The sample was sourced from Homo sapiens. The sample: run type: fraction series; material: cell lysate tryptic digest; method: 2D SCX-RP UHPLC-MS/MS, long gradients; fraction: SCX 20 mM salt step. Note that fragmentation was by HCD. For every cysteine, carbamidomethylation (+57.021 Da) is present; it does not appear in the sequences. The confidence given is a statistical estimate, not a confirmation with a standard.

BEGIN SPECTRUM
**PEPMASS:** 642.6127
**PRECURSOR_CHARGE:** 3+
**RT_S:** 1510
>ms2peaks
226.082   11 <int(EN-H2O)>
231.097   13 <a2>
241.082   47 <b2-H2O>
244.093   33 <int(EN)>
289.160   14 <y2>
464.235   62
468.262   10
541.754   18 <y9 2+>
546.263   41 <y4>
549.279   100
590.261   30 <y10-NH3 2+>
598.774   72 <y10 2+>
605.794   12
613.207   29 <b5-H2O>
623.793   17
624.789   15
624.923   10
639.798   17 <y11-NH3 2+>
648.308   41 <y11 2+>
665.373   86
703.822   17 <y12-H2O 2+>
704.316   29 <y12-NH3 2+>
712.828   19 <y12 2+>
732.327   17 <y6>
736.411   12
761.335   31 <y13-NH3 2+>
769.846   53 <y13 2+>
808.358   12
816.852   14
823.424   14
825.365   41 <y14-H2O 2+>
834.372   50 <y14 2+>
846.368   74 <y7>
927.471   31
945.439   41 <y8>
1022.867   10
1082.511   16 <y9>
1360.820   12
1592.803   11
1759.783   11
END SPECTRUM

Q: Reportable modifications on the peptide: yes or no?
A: None to report.

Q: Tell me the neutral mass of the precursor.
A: M = (m/z − 1.00728) × 3 = 1924.816 Da.

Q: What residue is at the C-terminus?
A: That is arginine (R).

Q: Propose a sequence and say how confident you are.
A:
* EEENEVNHVNGEQENR: very high

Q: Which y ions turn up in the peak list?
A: y2, y4, y6, y7, y8, y9, y10, y11, y12, y13 and y14.

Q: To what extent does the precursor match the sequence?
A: The m/z should be 642.6122 in theory, so the error is +0.8 ppm.